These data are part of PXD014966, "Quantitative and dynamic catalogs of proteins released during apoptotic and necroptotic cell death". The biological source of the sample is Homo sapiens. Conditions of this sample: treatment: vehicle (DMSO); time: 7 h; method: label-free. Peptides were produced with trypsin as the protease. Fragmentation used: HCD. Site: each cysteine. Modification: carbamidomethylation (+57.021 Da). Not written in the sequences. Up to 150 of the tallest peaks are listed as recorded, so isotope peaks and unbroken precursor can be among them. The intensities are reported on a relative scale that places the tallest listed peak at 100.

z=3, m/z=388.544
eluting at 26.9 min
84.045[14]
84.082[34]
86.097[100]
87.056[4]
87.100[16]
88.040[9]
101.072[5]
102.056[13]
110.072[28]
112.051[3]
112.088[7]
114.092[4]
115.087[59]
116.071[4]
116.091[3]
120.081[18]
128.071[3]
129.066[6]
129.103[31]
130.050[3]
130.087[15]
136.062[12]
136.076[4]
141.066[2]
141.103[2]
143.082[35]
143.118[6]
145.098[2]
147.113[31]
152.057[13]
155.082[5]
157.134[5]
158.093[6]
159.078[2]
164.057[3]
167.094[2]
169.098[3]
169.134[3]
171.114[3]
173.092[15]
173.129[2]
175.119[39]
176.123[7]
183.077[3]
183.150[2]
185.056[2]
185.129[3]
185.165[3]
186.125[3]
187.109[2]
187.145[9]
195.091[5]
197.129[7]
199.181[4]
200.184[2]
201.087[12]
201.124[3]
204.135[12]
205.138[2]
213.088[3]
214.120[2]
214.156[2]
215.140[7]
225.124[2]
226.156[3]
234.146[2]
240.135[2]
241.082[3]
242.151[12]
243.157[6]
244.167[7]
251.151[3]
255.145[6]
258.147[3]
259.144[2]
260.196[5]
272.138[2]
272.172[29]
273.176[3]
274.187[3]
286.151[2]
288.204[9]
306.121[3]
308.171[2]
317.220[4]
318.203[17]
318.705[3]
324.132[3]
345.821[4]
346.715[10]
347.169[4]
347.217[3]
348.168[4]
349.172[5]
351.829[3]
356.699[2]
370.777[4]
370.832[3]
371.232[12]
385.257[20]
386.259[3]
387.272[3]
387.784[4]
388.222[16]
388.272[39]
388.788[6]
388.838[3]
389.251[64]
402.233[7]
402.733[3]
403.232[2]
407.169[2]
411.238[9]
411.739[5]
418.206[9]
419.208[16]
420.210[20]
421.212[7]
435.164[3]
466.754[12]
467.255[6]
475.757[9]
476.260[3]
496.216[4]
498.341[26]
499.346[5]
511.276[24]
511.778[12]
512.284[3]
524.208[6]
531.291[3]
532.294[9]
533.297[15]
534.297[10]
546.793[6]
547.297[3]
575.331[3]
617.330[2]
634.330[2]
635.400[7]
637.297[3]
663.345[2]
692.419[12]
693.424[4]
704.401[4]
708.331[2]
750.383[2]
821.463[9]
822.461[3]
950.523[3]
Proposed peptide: AAAEEGHIIPR
Est. probability: 99%
Close rivals: nothing close
Mods: none | Calculated monoisotopic mass: 1162.6095 Da | Matched intensity: 49% | Protein match: Tyrosyl-DNA phosphodiesterase 2 (TDP2, O95551) | Organism: Homo sapiens | Neutral mass: 1162.610 Da
Identified fragments: 84.045 [imm. E-H2O]; 86.097 [imm. L/I]; 87.100 [imm. L/I isotope]; 102.056 [imm. E]; 110.072 [imm. H]; 112.088 [imm. R-NH3]; 115.087 [a2+]; 116.091 [a2+ isotope]; 143.082 [b2+]; 158.093 [y1-NH3+]; 173.092 [internal AE-CO]; 175.119 [y1+]; 176.123 [y1+ isotope]; 183.077 [internal AE-H2O]; 186.125 [a3+]; 201.087 [internal AE]; 214.120 [b3+]; 251.151 [internal HI]; 255.145 [y2-NH3+]; 272.172 [y2+]; 273.176 [y2+ isotope]; 306.121 [internal EGH-H2O]; 308.171 [internal GHI]; 318.203 [y5++]; 318.705 [y5++ isotope]; 324.132 [internal EGH]; 346.715 [y6++]; 347.217 [y6++ isotope]; 385.257 [y3+]; 386.259 [y3+ isotope]; 402.233 [y7-H2O++]; 402.733 [y7-H2O++ isotope]; 403.232 [y7-H2O++ 2nd isotope]; 411.238 [y7++]; 411.739 [y7++ isotope]; 466.754 [y8-H2O++]; 467.255 [y8-H2O++ isotope]; 475.757 [y8++]; 476.260 [y8++ isotope]; 498.341 [y4+]; 499.346 [y4+ isotope]; 511.276 [y9++]; 511.778 [y9++ isotope]; 512.284 [y9++ 2nd isotope]; 546.793 [y10++]; 547.297 [y10++ isotope]; 635.400 [y5+]; 692.419 [y6+]; 693.424 [y6+ isotope]; 821.463 [y7+]; 822.461 [y7+ isotope]